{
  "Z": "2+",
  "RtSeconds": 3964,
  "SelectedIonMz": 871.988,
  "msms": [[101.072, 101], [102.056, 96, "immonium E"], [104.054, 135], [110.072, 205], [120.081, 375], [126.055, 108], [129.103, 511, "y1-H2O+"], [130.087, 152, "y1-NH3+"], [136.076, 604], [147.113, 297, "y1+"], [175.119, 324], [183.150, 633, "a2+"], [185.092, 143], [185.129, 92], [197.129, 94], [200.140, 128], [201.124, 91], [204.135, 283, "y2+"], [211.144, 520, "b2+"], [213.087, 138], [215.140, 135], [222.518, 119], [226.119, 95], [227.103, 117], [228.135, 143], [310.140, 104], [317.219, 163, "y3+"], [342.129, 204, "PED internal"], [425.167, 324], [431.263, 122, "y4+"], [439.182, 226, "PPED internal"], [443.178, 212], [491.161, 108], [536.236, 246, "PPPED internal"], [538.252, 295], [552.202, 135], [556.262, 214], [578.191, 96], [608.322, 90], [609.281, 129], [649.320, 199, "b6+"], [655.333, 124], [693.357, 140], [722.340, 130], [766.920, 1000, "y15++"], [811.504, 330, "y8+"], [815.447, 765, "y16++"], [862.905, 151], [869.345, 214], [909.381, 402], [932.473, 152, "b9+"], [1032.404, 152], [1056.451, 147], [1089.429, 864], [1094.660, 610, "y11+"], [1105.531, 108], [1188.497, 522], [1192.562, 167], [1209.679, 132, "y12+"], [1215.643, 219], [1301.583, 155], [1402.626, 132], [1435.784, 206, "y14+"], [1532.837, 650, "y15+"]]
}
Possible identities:
#1 LPPPEDPSVPVALNIGK (prob. 99%)
Modified residues: none | Share of listed intensity explained: 47% | Protein's organism: Homo sapiens

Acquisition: The biological source of the sample is Homo sapiens. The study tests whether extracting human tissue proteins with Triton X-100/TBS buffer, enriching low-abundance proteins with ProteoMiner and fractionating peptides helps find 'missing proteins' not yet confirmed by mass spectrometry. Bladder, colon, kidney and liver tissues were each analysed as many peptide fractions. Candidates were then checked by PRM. Sample details: material: bladder tissue; method: LC-MS/MS, Q Exactive HF. Fragmentation used: HCD.